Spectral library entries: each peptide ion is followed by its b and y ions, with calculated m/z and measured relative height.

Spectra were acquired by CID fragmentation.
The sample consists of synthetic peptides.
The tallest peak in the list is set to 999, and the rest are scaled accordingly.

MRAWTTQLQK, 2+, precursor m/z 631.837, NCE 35
275.171=102 = y2
288.149=135 = b2
359.186=68 = b3
374.184=51 = b6++
388.255=237 = y3
438.213=102 = b7++
452.748=34 = y7++
488.267=51 = y8++
494.755=237 = b8++
516.314=102 = y4
545.265=372 = b4
558.785=186 = b9++
566.317=119 = y9++
617.362=406 = y5
646.313=152 = b5
718.409=203 = y6
747.361=271 = b6
875.419=830 = b7
904.489=85 = y7
975.526=305 = y8
988.503=999 = b8
1116.562=830 = b9

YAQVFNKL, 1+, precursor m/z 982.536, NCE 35
363.166=589 = b3
374.240=320 = y3
462.235=330 = b4
521.308=999 = y4
609.303=769 = b5
620.377=490 = y5
723.346=859 = b6
748.435=140 = y6
819.472=130 = y7
851.441=939 = b7

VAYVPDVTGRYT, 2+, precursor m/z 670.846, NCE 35
283.129=10 = y2
334.176=240 = b3
406.201=40 = y7++
433.245=250 = b4
454.727=110 = y8++
496.251=40 = y4
504.261=40 = y9++
529.785=10 = b10++
530.297=10 = b5
585.793=90 = y10++
597.299=110 = y5
611.317=100 = b11++
645.324=10 = b6
696.367=20 = y6
744.393=40 = b7
811.394=20 = y7
845.440=20 = b8
908.447=999 = y8
1007.516=70 = y9
1058.563=30 = b10
1170.579=30 = y10

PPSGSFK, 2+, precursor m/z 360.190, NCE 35
147.113=90 = y1
195.113=40 = b2
282.145=20 = b3
294.181=20 = y2
311.663=609 = y6++
339.166=10 = b4
426.198=40 = b5
438.235=30 = y4
525.267=200 = y5
573.267=150 = b6
622.320=999 = y6

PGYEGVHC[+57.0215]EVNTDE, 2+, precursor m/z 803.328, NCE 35
263.087=30 = y2
318.145=40 = b3
364.135=40 = y3
447.187=140 = b4
478.178=100 = y4
504.209=40 = b5
515.208=80 = b9++
564.743=80 = b10++
577.246=50 = y5
603.277=180 = b6
621.764=370 = b11++
672.288=270 = b12++
706.289=30 = y6
726.291=20 = y12++
729.801=999 = b13++
740.336=430 = b7
754.802=10 = y13++
866.320=140 = y7
900.367=160 = b8
1003.379=380 = y8
1029.409=240 = b9
1102.447=20 = y9
1128.478=709 = b10
1159.468=130 = y10
1242.521=230 = b11
1288.511=30 = y11
1343.568=30 = b12
1451.574=10 = y12
1508.596=10 = y13

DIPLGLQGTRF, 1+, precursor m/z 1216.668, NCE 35
778.421=10 = y7
988.557=80 = y9
1051.589=40 = b10
1101.641=999 = y10